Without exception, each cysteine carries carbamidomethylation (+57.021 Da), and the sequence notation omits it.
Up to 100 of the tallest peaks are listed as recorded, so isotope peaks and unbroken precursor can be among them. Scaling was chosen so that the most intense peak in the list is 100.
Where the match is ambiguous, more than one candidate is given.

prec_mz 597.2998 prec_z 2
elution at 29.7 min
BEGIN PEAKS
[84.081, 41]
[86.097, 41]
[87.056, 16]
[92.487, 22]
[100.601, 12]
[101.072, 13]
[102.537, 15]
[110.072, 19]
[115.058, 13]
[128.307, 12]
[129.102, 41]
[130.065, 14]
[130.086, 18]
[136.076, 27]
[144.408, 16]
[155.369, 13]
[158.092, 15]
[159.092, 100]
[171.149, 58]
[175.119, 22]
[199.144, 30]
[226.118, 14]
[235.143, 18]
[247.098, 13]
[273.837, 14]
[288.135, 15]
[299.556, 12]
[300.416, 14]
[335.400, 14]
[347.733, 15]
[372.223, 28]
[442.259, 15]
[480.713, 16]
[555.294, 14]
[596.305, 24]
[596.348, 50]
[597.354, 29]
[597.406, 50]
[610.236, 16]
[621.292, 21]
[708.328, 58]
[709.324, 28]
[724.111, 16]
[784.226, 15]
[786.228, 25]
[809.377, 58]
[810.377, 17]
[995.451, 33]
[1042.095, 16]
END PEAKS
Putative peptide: VVWTSSSNASR (0.99)
Modifications: none
Calculated mass: 1192.5836 Da
Precursor mass error: +1.2 ppm
Intensity explained: 38%
Backbone bonds with an ion: 5 of 10
Protein's organism: Sparus aurata
Residues whose order the peaks leave open: S6-S10
Peak annotations: [(175.12, "y1"), (621.29, "y6"), (708.33, "y7"), (809.38, "y8"), (995.45, "y9"), (199.14, "b2"), (158.09, "y1-NH3"), (555.29, "b5-H2O"), (171.15, "a2"), (288.14, "int. WT"), (87.06, "immonium N"), (159.09, "immonium W"), (810.38, "y8 iso1")]

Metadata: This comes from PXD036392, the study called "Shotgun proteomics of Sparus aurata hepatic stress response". The specimen is from Sparus aurata. Experimental condition: material: liver; trial: net handling; time: 45 days. Digestion of the proteins employed trypsin. Mass spectrometer used: Q Exactive.